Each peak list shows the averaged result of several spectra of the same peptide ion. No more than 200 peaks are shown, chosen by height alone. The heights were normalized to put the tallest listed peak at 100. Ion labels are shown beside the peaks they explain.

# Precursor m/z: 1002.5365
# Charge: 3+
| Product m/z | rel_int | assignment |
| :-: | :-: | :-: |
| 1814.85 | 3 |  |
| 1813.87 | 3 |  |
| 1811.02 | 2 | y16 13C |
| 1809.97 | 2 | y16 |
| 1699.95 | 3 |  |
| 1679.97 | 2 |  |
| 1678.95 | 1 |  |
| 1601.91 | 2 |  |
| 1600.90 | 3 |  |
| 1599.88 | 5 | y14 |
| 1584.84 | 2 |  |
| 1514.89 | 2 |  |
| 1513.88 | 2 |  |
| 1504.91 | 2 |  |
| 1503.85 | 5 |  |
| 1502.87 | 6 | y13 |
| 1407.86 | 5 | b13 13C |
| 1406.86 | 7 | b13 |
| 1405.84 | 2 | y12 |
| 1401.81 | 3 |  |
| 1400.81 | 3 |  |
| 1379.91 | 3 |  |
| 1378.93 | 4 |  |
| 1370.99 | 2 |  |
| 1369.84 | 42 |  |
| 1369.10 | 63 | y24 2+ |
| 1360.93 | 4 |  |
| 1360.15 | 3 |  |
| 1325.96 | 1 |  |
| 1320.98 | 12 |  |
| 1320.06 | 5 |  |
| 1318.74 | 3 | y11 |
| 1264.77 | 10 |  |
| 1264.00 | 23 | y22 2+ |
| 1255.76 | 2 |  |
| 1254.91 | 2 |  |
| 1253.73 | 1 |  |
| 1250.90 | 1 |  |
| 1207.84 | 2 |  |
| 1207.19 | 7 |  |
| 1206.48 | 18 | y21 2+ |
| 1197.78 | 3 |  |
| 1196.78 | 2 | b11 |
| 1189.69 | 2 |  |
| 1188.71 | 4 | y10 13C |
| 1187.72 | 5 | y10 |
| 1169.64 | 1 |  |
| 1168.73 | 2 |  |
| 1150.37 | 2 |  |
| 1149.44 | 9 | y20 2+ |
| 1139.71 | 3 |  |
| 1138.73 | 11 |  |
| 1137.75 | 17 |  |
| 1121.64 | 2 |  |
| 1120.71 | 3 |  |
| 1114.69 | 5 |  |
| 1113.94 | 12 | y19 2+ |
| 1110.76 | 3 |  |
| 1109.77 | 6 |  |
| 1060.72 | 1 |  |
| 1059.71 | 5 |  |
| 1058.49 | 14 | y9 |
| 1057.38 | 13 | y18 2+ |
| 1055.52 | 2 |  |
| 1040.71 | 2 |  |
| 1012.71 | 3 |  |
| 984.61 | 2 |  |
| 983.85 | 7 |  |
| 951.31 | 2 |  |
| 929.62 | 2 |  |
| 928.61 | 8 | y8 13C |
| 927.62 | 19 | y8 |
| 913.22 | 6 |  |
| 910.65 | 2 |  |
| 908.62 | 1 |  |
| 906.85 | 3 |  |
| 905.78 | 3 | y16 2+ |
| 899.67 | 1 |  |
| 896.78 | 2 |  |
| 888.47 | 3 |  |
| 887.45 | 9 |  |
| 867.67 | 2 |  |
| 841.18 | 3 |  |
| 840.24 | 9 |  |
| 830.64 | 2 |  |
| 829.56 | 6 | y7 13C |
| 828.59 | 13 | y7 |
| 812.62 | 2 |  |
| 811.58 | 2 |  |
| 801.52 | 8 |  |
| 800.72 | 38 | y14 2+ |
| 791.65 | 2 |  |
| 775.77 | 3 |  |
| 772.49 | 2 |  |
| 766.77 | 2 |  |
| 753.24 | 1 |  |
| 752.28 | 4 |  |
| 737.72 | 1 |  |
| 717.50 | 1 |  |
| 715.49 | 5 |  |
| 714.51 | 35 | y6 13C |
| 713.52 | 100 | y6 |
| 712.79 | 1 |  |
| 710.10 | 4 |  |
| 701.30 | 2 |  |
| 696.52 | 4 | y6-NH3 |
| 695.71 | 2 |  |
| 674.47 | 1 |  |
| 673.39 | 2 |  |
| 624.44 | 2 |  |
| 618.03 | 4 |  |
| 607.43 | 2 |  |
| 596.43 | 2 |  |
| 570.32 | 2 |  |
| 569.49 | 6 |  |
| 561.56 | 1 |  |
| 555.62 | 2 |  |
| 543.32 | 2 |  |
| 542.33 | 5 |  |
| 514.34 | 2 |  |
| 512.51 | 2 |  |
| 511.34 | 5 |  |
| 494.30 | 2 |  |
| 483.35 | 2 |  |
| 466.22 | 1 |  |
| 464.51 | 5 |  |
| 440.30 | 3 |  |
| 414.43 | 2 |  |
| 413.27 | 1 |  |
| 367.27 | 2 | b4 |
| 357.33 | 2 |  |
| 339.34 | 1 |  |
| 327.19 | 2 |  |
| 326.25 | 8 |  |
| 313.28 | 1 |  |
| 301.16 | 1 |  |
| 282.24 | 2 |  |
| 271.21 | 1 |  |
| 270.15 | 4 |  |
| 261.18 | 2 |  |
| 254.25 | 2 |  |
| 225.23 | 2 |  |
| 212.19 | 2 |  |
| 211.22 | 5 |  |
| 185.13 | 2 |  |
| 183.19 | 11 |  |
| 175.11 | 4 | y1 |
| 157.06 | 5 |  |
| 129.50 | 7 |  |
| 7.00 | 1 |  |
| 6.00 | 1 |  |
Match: GVIPLDNALFRPLPPSMEMVDPNTLLR (very high, 99%)
Calculated monoisotopic mass: 3004.5878 Da; Order not shown by the fragments: G1-I3, F10-R11, P12-L13, P22-L26

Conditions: The sample was prepared from Zea mays. MS2 fragmentation method: HCD. Fragment tolerance: 0.5 m/z.